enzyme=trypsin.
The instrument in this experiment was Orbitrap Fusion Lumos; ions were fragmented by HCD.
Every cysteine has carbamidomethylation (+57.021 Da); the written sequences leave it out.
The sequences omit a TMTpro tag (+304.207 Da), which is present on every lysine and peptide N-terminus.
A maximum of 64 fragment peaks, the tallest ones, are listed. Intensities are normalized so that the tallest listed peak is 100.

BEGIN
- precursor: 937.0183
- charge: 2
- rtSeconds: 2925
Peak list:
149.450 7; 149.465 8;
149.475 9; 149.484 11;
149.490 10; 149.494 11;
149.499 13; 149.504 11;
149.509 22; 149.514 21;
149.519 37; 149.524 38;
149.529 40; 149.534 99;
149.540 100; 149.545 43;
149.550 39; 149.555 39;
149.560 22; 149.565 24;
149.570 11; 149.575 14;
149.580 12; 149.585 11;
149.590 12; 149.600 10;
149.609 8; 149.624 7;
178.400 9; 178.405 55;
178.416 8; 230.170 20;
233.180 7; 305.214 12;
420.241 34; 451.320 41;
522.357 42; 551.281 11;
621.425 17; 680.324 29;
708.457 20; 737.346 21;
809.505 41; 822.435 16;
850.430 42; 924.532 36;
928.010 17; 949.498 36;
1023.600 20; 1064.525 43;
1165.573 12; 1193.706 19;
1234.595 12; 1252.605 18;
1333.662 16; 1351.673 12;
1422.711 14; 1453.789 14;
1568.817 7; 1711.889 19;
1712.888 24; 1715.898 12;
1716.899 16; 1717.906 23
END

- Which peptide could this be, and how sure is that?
  DMEGLVDTSVAK
Reliability: 0.99

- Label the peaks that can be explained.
  y1 (451.320); y2 (522.357); y3 (621.425); y4 (708.457); y5 (809.505); y6 (924.532); y7 (1023.600); y9 (1193.706); y11 (1453.789); b1 (420.241); b2 (551.281); b3 (680.324); b4 (737.346); b5 (850.430); b6 (949.498); b7 (1064.525); b8 (1165.573); b9 (1252.605); b10 (1351.673); b11 (1422.711); b9-H2O (1234.595); b10-H2O (1333.662); a5 (822.435); prec-H2O++ (928.010); intact tag (305.214)

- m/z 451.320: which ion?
  m/z 451.320 corresponds to y1, i.e. the last residue (K), charge 1+.

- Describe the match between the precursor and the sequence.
  The calculated m/z equals 937.0153; accordingly, the error equals +3.2 ppm.

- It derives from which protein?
  Tuberin (TSC2, P49815), residues 1690 to 1701.